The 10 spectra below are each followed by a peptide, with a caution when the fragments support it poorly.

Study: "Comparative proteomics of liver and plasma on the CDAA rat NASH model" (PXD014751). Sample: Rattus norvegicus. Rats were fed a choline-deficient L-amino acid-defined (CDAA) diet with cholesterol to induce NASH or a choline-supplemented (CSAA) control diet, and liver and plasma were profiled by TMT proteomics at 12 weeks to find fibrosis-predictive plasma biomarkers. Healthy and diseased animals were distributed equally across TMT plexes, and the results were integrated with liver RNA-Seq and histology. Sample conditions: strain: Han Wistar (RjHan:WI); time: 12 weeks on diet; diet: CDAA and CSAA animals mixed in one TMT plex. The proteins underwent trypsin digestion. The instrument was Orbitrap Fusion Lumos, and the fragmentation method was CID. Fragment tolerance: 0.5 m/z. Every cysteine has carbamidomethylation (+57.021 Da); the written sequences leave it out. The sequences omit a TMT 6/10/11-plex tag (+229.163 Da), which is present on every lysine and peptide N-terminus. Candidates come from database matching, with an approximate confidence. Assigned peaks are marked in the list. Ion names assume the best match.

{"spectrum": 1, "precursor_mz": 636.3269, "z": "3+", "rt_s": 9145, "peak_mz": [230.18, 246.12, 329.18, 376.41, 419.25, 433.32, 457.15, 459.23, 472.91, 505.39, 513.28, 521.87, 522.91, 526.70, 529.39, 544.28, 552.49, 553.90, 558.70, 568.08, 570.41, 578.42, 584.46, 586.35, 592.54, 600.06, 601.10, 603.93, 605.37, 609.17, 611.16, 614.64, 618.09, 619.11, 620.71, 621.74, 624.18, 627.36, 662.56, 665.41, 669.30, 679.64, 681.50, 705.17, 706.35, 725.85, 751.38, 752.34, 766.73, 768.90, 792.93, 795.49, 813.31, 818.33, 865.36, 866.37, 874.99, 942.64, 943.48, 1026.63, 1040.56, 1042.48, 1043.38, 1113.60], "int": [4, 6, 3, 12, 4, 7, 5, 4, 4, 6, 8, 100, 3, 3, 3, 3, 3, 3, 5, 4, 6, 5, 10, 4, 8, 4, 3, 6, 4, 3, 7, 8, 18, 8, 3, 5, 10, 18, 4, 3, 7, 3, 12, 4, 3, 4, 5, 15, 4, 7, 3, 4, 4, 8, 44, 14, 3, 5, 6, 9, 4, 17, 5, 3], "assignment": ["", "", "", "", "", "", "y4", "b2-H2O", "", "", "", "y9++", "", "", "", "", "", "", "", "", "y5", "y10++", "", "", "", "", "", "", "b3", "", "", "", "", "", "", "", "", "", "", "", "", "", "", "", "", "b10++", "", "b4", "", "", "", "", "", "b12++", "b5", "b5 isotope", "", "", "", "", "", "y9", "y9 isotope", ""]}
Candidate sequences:
* CSQFIPM[Oxidation]EVINAPR	99%

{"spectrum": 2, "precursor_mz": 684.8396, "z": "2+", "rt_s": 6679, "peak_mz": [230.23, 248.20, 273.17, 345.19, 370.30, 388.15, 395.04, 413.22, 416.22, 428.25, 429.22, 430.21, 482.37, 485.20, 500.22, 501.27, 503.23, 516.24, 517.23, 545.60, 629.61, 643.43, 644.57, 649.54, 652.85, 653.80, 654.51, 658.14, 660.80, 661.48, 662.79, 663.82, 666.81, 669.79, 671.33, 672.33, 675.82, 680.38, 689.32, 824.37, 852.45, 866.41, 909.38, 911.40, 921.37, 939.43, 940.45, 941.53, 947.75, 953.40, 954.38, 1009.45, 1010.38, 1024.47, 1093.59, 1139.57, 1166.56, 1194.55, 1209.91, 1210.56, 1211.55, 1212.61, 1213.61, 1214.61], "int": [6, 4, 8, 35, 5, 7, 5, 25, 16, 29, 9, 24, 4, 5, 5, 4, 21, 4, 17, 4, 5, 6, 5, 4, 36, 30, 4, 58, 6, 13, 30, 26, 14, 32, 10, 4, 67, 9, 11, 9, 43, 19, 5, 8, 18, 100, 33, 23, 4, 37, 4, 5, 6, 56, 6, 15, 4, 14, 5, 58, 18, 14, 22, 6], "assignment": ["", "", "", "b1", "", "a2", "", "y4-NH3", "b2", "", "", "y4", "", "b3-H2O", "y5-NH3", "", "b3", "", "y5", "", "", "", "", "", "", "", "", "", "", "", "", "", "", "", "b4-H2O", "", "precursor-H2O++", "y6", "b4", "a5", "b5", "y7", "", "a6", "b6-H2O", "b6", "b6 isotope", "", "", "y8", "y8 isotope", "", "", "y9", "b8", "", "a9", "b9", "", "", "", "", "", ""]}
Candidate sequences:
* DASWYSPGTR	99%

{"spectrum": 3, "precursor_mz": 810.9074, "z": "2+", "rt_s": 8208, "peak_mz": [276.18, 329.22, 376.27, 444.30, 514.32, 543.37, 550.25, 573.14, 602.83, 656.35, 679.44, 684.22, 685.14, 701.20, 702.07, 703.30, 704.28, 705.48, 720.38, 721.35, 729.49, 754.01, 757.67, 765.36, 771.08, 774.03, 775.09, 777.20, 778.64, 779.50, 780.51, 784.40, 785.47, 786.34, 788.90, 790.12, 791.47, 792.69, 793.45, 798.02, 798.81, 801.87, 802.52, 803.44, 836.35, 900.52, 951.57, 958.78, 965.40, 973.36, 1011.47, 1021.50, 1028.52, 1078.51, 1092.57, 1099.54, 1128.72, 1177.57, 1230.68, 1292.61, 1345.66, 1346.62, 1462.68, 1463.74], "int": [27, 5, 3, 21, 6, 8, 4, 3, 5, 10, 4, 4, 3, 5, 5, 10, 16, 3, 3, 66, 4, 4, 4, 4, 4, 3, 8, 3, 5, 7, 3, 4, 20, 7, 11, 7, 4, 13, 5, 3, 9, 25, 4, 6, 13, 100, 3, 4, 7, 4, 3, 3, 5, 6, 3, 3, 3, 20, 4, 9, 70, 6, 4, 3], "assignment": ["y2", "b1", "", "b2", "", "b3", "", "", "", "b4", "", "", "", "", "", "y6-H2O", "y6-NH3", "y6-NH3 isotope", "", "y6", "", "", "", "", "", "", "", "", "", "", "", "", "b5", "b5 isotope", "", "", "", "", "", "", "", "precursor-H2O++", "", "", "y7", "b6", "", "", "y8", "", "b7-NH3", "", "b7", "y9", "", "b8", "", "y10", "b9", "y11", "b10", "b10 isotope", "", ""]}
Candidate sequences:
* VDVLEN[Deamidated]QAMDTR	99%

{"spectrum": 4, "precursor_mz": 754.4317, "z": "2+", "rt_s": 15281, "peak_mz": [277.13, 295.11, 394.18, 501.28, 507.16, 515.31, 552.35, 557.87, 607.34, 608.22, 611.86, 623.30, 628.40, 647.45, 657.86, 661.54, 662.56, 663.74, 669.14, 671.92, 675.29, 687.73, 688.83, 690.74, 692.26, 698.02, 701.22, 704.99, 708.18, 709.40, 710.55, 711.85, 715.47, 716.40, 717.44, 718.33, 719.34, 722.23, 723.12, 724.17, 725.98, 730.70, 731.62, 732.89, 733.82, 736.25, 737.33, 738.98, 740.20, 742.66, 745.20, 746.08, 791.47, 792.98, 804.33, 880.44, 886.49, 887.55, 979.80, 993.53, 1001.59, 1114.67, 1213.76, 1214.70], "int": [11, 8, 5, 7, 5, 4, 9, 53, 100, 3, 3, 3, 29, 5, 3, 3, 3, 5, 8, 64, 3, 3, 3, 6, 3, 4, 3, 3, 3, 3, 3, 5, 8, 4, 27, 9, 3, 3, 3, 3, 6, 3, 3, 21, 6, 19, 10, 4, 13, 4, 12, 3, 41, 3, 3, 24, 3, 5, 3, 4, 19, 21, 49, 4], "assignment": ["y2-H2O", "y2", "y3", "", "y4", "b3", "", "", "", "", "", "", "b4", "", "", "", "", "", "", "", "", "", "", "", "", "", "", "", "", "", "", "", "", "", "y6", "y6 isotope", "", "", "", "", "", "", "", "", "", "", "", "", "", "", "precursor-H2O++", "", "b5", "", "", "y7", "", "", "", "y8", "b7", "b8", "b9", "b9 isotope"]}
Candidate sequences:
* DAVIYPILVEF	99%

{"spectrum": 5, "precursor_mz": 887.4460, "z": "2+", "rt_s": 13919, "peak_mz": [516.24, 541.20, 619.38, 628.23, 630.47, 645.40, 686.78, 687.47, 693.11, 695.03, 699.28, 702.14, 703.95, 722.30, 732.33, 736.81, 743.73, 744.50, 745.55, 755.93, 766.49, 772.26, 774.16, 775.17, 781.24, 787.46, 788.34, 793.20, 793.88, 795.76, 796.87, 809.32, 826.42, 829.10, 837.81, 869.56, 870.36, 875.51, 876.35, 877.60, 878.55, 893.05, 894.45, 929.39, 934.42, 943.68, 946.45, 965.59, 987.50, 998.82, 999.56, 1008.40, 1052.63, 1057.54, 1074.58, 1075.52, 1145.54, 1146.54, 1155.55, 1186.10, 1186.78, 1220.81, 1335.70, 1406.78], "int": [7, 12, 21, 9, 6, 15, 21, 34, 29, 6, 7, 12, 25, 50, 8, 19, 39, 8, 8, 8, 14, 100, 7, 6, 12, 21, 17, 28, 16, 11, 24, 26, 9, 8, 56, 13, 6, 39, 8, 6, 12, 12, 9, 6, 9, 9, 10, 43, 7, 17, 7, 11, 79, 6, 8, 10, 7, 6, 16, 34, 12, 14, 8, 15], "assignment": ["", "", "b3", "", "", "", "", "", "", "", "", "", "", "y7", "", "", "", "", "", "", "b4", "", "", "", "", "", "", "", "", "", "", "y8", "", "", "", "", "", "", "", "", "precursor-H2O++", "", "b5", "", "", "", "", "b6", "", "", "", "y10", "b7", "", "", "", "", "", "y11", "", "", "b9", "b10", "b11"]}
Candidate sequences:
* LYIFQASPADAGEY	99%

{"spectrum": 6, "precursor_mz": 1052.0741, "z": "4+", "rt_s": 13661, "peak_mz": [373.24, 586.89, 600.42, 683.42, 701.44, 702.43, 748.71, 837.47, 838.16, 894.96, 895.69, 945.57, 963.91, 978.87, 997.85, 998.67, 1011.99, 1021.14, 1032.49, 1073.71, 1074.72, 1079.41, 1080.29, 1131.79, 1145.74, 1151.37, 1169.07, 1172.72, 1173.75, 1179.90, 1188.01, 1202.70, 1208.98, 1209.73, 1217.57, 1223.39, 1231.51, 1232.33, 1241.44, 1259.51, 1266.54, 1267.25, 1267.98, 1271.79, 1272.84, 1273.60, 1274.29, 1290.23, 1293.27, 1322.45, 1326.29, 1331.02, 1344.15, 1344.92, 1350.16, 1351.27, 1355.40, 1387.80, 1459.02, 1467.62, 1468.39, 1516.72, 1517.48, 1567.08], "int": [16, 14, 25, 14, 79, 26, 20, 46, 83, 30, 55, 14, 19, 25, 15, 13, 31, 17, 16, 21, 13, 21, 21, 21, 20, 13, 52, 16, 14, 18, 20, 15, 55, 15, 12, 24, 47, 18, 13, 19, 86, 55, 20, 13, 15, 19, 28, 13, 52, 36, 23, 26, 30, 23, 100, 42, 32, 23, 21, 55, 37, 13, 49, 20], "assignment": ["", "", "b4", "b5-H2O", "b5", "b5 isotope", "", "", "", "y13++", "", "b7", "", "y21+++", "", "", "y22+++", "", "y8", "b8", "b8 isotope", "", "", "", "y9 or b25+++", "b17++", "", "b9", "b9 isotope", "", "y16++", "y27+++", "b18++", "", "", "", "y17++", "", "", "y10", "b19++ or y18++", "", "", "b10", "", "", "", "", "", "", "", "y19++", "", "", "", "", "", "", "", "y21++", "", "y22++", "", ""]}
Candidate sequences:
* VTGLTPFQVVCLQASLKDDKGNLFNSQAFYR picked at isotope +1	75%
* VTGLTPFQVVCLQASLKDDKGN[Deamidated]LFNSQAFYR	20%
The extra dalton could be deamidation or an isotope peak.

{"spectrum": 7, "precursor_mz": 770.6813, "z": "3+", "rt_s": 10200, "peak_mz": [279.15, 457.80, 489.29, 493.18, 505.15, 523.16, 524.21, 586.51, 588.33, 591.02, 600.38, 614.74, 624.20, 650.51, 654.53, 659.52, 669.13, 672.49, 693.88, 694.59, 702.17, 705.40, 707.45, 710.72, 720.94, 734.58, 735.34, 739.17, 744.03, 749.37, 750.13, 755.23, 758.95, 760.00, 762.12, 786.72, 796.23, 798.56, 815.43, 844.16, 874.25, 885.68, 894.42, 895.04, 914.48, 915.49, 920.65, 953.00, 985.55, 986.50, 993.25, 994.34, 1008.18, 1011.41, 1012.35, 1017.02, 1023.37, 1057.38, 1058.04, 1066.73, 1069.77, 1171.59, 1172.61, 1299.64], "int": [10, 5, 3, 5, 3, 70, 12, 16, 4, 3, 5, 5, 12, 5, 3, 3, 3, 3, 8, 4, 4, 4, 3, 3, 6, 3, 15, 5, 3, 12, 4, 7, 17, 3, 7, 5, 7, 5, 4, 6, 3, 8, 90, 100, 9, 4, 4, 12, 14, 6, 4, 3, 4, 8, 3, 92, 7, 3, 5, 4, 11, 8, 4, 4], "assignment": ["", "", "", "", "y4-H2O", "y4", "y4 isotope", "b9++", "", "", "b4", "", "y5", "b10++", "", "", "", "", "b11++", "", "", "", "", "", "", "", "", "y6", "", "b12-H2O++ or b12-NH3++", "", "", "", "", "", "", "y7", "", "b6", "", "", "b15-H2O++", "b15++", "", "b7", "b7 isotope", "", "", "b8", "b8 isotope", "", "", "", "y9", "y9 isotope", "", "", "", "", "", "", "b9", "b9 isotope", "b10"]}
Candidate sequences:
* GVDVSQVAWQSQGDTPCSC	99%

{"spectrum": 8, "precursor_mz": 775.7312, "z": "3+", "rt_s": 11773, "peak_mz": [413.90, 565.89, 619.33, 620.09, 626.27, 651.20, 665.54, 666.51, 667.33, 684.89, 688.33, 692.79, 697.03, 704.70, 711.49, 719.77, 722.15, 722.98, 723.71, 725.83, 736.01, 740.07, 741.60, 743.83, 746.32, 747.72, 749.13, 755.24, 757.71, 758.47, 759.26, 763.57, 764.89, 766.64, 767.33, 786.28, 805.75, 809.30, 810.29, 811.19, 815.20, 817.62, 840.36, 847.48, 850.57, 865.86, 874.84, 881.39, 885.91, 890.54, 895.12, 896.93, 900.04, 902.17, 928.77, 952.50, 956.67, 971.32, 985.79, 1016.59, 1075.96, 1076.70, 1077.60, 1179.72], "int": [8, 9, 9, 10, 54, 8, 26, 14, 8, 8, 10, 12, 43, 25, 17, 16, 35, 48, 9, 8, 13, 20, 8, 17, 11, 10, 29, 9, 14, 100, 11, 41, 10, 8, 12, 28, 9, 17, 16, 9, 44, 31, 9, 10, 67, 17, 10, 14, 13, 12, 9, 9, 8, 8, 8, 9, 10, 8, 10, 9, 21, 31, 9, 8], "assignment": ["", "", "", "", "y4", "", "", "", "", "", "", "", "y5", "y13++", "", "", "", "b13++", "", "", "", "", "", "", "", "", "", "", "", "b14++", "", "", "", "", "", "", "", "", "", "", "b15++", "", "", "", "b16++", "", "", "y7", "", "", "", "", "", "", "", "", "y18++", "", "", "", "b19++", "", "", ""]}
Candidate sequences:
* AISGSCLGGGLELAIACQYR	90%

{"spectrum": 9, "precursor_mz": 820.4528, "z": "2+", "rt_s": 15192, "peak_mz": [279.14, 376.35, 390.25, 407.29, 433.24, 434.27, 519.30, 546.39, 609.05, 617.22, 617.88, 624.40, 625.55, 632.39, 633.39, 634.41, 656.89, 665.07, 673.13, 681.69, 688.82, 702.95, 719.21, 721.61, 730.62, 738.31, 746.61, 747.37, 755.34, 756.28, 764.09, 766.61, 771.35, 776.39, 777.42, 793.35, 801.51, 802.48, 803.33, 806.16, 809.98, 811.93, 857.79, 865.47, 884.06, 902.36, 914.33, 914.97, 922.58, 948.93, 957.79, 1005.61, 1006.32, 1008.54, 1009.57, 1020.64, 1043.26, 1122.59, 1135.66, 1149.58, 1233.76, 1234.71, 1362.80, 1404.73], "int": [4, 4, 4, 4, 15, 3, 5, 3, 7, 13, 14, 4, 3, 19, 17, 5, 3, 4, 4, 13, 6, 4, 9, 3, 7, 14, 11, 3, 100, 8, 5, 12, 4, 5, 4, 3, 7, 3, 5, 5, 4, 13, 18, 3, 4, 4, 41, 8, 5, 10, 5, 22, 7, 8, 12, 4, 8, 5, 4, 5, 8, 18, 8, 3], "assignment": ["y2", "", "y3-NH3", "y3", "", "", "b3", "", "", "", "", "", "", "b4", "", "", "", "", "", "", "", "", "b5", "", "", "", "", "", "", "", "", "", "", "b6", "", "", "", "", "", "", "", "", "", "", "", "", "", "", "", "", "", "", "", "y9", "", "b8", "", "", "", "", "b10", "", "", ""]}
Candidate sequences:
* AFAISGPFNVQFL	90%

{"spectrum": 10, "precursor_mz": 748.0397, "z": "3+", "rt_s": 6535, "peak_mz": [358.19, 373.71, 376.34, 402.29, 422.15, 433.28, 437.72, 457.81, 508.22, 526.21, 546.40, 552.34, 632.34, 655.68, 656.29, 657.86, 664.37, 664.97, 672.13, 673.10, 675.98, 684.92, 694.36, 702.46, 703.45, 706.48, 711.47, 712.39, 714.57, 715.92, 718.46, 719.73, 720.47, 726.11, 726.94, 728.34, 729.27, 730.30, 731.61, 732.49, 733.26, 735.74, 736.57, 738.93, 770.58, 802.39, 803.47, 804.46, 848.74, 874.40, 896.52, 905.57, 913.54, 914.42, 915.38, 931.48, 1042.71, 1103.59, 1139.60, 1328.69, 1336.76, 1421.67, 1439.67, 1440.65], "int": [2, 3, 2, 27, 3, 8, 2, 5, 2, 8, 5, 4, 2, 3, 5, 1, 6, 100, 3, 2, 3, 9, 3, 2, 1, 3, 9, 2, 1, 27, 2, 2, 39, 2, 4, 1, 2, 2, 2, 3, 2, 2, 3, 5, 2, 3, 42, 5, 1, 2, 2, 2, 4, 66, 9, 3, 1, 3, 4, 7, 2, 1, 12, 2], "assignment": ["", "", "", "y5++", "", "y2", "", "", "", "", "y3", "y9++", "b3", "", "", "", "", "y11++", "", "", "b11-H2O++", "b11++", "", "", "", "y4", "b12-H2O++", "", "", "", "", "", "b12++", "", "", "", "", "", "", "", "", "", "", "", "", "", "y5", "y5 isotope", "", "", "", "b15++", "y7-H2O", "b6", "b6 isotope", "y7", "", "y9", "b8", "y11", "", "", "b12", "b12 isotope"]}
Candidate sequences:
* QCNNPAPQN[Deamidated]GGAPCLGK	95%